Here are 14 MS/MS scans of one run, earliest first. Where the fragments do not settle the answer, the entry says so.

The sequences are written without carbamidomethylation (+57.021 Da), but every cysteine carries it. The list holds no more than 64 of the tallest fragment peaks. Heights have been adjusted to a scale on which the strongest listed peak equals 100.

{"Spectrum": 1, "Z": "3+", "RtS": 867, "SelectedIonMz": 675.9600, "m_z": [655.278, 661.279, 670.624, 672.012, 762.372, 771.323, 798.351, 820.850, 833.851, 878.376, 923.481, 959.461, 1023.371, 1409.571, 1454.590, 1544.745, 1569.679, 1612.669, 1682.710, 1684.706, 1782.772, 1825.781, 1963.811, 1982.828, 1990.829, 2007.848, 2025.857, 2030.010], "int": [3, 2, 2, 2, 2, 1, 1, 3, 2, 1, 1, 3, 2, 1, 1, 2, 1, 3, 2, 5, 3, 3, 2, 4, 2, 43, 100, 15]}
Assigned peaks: y17²⁺ (771.32); y18 +A (1612.67); y21 +AAA (1825.78); y19-NH3²⁺ (833.85); parent (2025.86)
Sequence: EAAAAAAAASGATPTAATGEQGK + an iron(III) ion in place of three protons (+52.911 Da) (site open) (35%) / something else (65%)
Measured neutral mass: 2024.858 Da

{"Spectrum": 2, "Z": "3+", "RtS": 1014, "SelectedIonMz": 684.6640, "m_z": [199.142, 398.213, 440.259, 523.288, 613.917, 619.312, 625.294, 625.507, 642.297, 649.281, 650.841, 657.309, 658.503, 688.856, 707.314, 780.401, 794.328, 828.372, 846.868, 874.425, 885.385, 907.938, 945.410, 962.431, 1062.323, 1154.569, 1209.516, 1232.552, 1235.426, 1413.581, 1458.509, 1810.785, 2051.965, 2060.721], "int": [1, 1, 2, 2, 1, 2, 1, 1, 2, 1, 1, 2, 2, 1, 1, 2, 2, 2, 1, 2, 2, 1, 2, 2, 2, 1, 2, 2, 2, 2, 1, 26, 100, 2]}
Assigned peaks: y8 (945.41); y12²⁺ (707.31); y16 (1810.79); y17²⁺ +I (962.43); b14²⁺ (780.40); b11-NH3²⁺ (619.31); parent (2051.97)
Sequence: KIPDGKPENQFAFSGECK (75%) / something else (25%)
Measured neutral mass: 2050.970 Da

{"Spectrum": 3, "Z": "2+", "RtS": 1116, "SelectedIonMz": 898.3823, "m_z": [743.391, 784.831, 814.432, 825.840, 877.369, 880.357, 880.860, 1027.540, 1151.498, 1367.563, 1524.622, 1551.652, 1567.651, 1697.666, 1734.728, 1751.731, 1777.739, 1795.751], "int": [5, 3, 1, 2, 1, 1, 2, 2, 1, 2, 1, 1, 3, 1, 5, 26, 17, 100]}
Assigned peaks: y7 (743.39); y8 +A (814.43); y11 +AAA (1027.54); y14 +TD(+52.91)A (1367.56); y16 +AE (1567.65); parent (1795.75)
Sequence: VEAETDAAAAAPAAVEEK with an iron(III) ion in place of three protons (+52.911 Da); the site is not settled (40%) / something else (60%)
Measured neutral mass: 1794.750 Da

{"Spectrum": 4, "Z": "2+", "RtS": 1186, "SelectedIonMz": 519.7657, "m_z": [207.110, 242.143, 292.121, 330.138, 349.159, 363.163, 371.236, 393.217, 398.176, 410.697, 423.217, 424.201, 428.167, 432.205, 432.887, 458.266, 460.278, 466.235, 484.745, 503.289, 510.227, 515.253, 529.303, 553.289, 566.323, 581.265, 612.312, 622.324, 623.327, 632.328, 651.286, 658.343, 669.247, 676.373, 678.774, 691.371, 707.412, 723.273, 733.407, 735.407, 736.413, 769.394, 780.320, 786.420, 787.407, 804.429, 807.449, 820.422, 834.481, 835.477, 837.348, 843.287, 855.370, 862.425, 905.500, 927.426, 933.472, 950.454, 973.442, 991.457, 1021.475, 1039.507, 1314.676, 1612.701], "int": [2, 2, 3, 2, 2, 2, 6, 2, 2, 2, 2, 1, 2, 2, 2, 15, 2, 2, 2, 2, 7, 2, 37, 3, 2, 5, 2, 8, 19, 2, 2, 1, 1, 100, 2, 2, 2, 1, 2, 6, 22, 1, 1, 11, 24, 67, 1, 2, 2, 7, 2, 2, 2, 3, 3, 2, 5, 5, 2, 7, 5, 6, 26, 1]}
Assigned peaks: y3 +PVR (371.24); y4 +S (458.27); y5 +A (529.30); y6 +F (676.37); y7 +Q (804.43); b3 +AYQ (363.16); b4 +F (510.23); b5 +A (581.27); y7-H2O (786.42); y7-NH3 (787.41); y8-NH3 (950.45); a2 (207.11)
Sequence: AYQFASPVR (99%)
Modifications: none
Monoisotopic mass: 1037.5294 Da
Protein match: Fatty acid synthase subunit alpha (PDIGIT_LOCUS13350, A0A9W4UQV6)
Taxon: Periconia digitata
Measured neutral mass: 1037.517 Da
Residues whose order the peaks leave open: A1-Y2, P7-R9

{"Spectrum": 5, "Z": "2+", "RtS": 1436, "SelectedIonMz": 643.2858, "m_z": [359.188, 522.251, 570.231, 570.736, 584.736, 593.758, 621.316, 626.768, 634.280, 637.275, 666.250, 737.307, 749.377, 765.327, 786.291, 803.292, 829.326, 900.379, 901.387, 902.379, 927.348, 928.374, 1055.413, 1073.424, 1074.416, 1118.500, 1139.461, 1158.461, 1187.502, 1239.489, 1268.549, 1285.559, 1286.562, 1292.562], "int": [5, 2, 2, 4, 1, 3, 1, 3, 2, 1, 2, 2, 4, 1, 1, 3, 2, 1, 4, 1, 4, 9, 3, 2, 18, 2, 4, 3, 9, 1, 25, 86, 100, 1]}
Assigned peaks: y3 +PDK (359.19); y4 +Y (522.25); y5 +V (621.32); y6 +Q (749.38); y9 +GD(+52.91)V (1073.42); y10²⁺ +L (593.76); b10 (1139.46); y9-H2O (1055.41); y10-H2O²⁺ (584.74); parent-H2O²⁺ (634.28); parent (1285.56); parent M+1 (1286.56)
Sequence: VLGDVQVYPDK and an iron(III) ion in place of three protons (+52.911 Da), position not fixed by the fragments (40%) / something else (60%)
Measured neutral mass: 1284.557 Da

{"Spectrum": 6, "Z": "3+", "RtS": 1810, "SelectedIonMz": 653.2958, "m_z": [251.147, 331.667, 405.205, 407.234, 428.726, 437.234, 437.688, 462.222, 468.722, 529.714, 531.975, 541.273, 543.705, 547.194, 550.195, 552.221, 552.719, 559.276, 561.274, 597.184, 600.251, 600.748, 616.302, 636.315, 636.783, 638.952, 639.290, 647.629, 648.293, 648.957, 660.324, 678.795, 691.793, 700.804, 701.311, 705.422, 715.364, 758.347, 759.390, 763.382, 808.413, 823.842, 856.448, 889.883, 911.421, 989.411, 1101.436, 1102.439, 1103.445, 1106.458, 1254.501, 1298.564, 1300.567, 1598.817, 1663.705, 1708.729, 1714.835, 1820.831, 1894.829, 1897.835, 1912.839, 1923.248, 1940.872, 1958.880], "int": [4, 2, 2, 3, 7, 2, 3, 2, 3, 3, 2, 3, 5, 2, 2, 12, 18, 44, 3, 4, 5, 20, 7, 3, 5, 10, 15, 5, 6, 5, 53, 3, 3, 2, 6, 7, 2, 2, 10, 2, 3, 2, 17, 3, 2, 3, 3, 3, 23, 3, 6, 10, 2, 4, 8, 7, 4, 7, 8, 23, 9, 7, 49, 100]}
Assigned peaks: y3 +ETR (405.21); y4 +G (462.22); y5 +P (559.28); y6 +T (660.32); y7 +V (759.39); y8 +P (856.45); y8²⁺ (428.73); y16 (1820.83); b2 +HL (251.15); b6 (758.35); b9 +DDN (1102.44); b10²⁺ +P (600.25); b11 +V (1298.56); y5-H2O (541.27); b12-NH3²⁺ (691.79); parent-NH3³⁺ (647.63)
Sequence: HLLELVDDNPVTPGETR with an iron(III) ion in place of three protons (+52.911 Da); the site is not settled (90%)
Protein match: Meiotic expression up-regulated protein 14 (PDIGIT_LOCUS8807, A0A9W4XWB3)
Taxon: Periconia digitata
Measured neutral mass: 1956.866 Da

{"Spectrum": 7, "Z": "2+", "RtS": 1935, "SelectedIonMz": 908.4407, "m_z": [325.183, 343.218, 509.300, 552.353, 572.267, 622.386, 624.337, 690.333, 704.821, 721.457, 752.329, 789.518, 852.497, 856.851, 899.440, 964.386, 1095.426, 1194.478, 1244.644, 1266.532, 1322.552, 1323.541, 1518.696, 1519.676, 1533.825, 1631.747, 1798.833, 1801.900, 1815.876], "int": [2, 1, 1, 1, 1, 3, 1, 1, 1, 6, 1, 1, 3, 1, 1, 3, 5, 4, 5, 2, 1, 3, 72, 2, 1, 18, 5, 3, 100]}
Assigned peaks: y9 (964.39); y10 +M (1095.43); y13 +GAV (1322.55); y16 +LPV (1631.75); b7 (622.39); b8 +V (721.46); b9 +M (852.50); parent-H2O²⁺ (899.44); parent (1815.88); PVGA internal (325.18)
Sequence: LALPVGAVMNCADNSGAR (90%)
Modifications: only the fixed ones
Monoisotopic mass: 1814.8767 Da
Protein match: 60S ribosomal protein L23 (PDIGIT_LOCUS8058, A0A9W4XKI4)
Taxon: Periconia digitata
Measured neutral mass: 1814.867 Da
Residues whose order the peaks leave open: L1-A2, L3-V5, G6-A7, N10-R18

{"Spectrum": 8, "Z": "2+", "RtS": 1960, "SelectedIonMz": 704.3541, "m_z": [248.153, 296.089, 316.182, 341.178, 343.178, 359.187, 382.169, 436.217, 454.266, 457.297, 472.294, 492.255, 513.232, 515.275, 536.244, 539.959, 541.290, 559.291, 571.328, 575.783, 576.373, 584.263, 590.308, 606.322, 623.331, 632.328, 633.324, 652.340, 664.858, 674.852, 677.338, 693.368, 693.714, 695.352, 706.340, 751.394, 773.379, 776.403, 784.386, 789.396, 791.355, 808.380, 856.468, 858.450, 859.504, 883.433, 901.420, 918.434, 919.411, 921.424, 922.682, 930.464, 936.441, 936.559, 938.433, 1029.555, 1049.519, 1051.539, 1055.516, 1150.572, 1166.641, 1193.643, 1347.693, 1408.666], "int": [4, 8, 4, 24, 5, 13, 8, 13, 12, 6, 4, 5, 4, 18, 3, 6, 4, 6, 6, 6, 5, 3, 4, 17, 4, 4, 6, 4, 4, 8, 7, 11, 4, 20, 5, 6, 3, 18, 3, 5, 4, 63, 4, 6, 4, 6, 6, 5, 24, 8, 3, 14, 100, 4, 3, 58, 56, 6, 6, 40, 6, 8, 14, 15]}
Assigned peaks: y4 (436.22); y6 +GI (606.32); y7 +S (693.37); y8 +D (808.38); y9 +Q (936.44); y10 +I (1049.52); y11 +T (1150.57); y11²⁺ (575.78); y12²⁺ +L (632.33); b3 +(+43.01)-TLT (359.19); y8-NH3 (791.36); y9-H2O (918.43); y9-NH3 (919.41); y12-H2O²⁺ (623.33); b3-H2O (341.18); b4-H2O (454.27); b7-H2O (784.39); parent-H2O²⁺ (695.35)
Sequence: (+43.01)-TLTIQDSGIGMTK (85%) / something else (15%)
Modifications: carbamylation on the N-terminus
Monoisotopic mass: 1406.7075 Da
Protein match: Histidine kinase/HSP90-like ATPase domain-containing protein (PDIGIT_LOCUS8746, A0A9W4XS87)
Taxon: Periconia digitata
Measured neutral mass: 1406.694 Da
Residues whose order the peaks leave open: G8-I9, G10-K13

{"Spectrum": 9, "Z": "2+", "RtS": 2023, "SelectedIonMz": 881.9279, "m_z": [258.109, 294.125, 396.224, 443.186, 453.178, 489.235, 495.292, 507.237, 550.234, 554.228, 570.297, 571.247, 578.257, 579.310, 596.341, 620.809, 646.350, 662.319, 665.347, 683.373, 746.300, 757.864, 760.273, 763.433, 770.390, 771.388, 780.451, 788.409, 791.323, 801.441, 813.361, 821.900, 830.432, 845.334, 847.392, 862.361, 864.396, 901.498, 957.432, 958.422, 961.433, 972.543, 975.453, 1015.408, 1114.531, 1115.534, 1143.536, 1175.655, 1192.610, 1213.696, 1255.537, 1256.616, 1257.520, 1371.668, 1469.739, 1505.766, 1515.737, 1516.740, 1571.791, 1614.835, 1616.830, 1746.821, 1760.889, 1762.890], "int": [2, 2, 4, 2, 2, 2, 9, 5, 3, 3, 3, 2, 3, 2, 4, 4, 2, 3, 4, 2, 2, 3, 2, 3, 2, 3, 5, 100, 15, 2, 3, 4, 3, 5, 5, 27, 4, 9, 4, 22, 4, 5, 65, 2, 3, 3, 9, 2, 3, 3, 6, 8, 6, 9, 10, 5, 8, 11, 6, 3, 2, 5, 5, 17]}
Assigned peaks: y3 +TSS (294.13); y5 +NV (507.24); y8 +PAI (788.41); y9 +I (901.50); y10 +A (972.54); y12 +GY (1192.61); b4 (443.19); b5 +Q (571.25); b7 +GY (791.32); b8 +A (862.36); b9 +I (975.45); b11 +PA (1143.54); b12 +I (1256.62); b14 +NV (1469.74); y5-H2O (489.24); y8-H2O (770.39); y8-NH3 (771.39); b5-NH3 (554.23); b8-NH3 (845.33); b9-H2O (957.43); b9-NH3 (958.42); a11 (1115.53); QE internal (258.11); PAIN internal (396.22); PAINV internal (495.29)
Sequence: NAQEQGYAIPAINVTSS (99%)
Modifications: none
Monoisotopic mass: 1761.8533 Da
Protein match: Fructose-bisphosphate aldolase (PDIGIT_LOCUS13135, A0A9W4UQG6)
Taxon: Periconia digitata
Measured neutral mass: 1761.841 Da
Residues whose order the peaks leave open: N1-E4, G6-Y7, P10-A11, N13-V14, T15-S17

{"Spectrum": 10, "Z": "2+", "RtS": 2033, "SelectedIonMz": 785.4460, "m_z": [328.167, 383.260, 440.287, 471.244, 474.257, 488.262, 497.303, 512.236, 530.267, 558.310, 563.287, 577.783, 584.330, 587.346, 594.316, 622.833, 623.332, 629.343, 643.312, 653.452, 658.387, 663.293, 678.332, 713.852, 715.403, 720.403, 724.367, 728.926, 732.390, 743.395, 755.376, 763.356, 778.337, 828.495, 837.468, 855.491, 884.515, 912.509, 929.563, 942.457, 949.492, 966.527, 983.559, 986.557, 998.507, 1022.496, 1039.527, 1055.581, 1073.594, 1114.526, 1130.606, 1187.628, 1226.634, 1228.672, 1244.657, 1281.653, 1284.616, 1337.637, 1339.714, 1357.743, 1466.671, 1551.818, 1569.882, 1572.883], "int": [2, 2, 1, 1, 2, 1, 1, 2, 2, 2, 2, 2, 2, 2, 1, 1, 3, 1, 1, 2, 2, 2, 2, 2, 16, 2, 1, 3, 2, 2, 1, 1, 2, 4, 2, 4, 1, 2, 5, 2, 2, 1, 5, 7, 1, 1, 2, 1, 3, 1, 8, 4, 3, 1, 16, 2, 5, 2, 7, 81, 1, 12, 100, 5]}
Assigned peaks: y4 (474.26); y5 +I (587.35); y6 +A (658.39); y7 +G (715.40); y8 +L (828.50); y10 +GT (986.56); y11 +S (1073.59); y12 +G (1130.61); y13 +G (1187.63); y13²⁺ (594.32); y14 +G (1244.66); y14²⁺ (622.83); y15 +I (1357.74); b4 (383.26); b5 +G (440.29); b6 +G (497.30); b7 +S (584.33); b10 +GTL (855.49); b11 +G (912.51); b12 +A (983.56); y11-H2O (1055.58); y14-H2O (1226.63); y15-H2O (1339.71); y16-NH3²⁺ (720.40); b10-H2O (837.47); a11 (884.52); parent (1569.88)
Sequence: LVIGGGSGTLGAIEGLR (99%)
Modifications: none
Monoisotopic mass: 1568.8886 Da
Protein match: Rieske domain-containing protein (PDIGIT_LOCUS1594, A0A9W4U4B5)
Taxon: Periconia digitata
Measured neutral mass: 1568.877 Da
Residues whose order the peaks leave open: L1-V2, G8-T9, E14-R17

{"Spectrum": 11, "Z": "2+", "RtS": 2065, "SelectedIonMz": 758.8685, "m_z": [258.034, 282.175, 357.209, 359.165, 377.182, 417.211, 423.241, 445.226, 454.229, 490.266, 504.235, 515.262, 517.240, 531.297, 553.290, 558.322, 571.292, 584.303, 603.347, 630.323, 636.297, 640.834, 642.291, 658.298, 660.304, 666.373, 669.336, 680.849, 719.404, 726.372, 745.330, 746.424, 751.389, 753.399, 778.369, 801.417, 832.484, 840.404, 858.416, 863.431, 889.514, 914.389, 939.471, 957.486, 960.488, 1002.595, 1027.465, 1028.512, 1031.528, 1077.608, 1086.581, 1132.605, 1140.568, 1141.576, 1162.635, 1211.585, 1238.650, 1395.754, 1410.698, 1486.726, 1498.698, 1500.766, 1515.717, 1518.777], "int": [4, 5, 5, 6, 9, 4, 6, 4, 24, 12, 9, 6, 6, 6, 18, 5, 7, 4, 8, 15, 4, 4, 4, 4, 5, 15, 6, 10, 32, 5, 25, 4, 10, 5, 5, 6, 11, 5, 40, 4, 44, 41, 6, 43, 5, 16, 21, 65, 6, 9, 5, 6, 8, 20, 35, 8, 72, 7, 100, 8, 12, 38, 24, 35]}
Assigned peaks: y6 (636.30); y8 +YD (914.39); y9 +I (1027.47); y10 +L (1140.57); y11 +A (1211.59); b4 (377.18); b5 +L (490.27); b6 +I (603.35); b4-H2O (359.17); b8-H2O (863.43)
Sequence: TGFALIYDSAEAMK (85%) / something else (15%)
Modifications: none
Monoisotopic mass: 1515.7279 Da
Protein match: 40S ribosomal protein S24 (PDIGIT_LOCUS7551, A0A9W4XN15)
Taxon: Periconia digitata
Measured neutral mass: 1515.722 Da
Residues whose order the peaks leave open: T1-F3, Y7-D8, S9-K14

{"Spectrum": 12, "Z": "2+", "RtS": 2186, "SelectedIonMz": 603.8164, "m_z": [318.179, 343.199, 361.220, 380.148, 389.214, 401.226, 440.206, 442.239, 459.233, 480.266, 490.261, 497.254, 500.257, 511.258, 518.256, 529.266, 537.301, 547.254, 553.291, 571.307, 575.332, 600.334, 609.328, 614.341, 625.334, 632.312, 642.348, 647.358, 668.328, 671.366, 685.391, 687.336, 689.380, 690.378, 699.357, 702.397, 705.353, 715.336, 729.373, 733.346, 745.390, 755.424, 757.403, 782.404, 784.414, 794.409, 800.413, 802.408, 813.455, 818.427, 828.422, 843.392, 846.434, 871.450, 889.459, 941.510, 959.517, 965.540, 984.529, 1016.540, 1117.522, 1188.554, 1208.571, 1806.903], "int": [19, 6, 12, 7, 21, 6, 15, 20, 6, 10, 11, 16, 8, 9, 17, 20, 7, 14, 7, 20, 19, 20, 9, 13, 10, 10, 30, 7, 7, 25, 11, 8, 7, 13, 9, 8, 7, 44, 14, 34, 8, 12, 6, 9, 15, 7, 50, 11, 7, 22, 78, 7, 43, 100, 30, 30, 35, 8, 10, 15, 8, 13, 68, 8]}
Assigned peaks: y6 (575.33); y8 +GG (689.38); y9 +E (818.43); y10 +A (889.46); b3 +GFL (318.18); b4 +A (389.21); b5 +E (518.26); b7 +GG (632.31); b8 +T (733.35); b9 +I (846.43); b10 +I (959.52); b11 +G (1016.54); y4-H2O (343.20); y7-H2O (614.34); y8-H2O (671.37); y9-H2O (800.41); y10-H2O (871.45); y11-H2O (984.53); b5-H2O (500.26); b8-H2O (715.34); b9-H2O (828.42); b10-H2O (941.51); a4 (361.22); a5 (490.26); a8 (705.35)
Sequence: GFLAEGGTIIGTA (99%)
Modifications: none
Monoisotopic mass: 1205.6292 Da
Protein match: ATP-dependent 6-phosphofructokinase (PDIGIT_LOCUS13410, A0A9W4XTN0)
Taxon: Periconia digitata
Measured neutral mass: 1205.618 Da
Residues whose order the peaks leave open: G1-L3, T12-A13

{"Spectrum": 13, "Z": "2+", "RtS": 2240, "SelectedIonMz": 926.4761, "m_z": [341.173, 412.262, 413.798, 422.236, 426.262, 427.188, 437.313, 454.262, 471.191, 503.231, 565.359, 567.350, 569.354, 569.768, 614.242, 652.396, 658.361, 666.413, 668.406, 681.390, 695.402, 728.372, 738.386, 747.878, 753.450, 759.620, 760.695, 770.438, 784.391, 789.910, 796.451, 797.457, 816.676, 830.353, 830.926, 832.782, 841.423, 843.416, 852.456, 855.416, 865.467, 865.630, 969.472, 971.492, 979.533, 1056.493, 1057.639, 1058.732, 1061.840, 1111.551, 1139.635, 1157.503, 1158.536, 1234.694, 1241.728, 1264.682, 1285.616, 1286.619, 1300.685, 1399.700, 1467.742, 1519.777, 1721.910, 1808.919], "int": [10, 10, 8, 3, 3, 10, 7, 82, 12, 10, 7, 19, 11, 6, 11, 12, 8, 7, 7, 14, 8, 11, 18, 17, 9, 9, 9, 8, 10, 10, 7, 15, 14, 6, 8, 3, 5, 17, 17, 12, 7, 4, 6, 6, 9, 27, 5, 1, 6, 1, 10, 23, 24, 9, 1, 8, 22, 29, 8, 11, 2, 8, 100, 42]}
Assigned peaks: y4 (422.24); y8 (784.39); y9 +G (841.42); y10 +Q (969.47); y11 +S (1056.49); y13 +QT (1285.62); y17 (1721.91); b3 +(+43.01)-SPI (341.17); b4 +I (454.26); b5 +L (567.35); b6 +Q (695.40); b7 +T (796.45); y15-NH3²⁺ (747.88); y17-H2O²⁺ (852.46); b8-H2O (865.47); PIILQT internal (666.41); y13 M+1 (1286.62)
Sequence: (+43.01)-SPIILQTSQGGAAYFAGK (90%)
Modifications: carbamylation on the N-terminus
Monoisotopic mass: 1850.9527 Da
Protein match: Fructose-bisphosphate aldolase (PDIGIT_LOCUS13135, A0A9W4UQG6)
Taxon: Periconia digitata
Measured neutral mass: 1850.938 Da
Residues whose order the peaks leave open: P2-I3, G11-Y14, F15-K18

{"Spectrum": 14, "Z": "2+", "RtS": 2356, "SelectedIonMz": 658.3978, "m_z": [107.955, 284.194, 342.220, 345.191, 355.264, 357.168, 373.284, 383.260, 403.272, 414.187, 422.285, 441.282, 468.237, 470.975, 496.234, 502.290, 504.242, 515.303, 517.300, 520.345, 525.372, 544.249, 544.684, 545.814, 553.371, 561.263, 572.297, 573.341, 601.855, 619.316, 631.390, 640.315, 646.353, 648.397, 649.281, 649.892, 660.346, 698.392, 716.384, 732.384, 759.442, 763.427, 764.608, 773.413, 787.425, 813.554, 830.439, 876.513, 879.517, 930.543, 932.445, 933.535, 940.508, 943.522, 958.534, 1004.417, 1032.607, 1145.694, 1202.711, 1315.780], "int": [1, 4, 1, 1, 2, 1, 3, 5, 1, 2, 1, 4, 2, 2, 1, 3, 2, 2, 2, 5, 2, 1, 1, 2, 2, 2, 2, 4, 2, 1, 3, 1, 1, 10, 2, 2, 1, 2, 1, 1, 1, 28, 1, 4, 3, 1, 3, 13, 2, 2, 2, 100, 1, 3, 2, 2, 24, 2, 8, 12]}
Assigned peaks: y3 +LLK (373.28); y4 +F (520.35); y5 +Q (648.40); y6 +D (763.43); y7 +I (876.51); y8 +G (933.54); y9 +V (1032.61); y10 +L (1145.69); y10²⁺ (573.34); y11 +G (1202.71); y11²⁺ (601.86); b3 +LGL (284.19); b4 +V (383.26); b6 +GI (553.37); b9 +DQF (943.52); y5-NH3 (631.39); a6 (525.37); parent-NH3²⁺ (649.89); IDQF internal (504.24)
Sequence: LGLVGIDQFLLK (99%)
Modifications: none
Monoisotopic mass: 1314.7911 Da
Protein match: Elongation factor 2 (PDIGIT_LOCUS278, A0A9W4XJB9)
Taxon: Periconia digitata
Measured neutral mass: 1314.781 Da
Residues whose order the peaks leave open: L10-K12

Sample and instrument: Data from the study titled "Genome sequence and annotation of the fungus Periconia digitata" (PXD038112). Derived from Periconia digitata. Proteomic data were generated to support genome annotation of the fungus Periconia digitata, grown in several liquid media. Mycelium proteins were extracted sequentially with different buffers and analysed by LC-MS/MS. Mycelium ground in liquid nitrogen, sequential Tris/NaCl/urea/guanidine extraction, reduction, alkylation, trypsin digestion, C18 cleanup; nanoUHPLC timsTOF Pro PASEF DDA, Aurora C18 column, 57 min gradient. Sample details: strain: Y3 (CNCM I-4278); material: mycelium. Digested with trypsin. Instrument used: timsTOF Pro.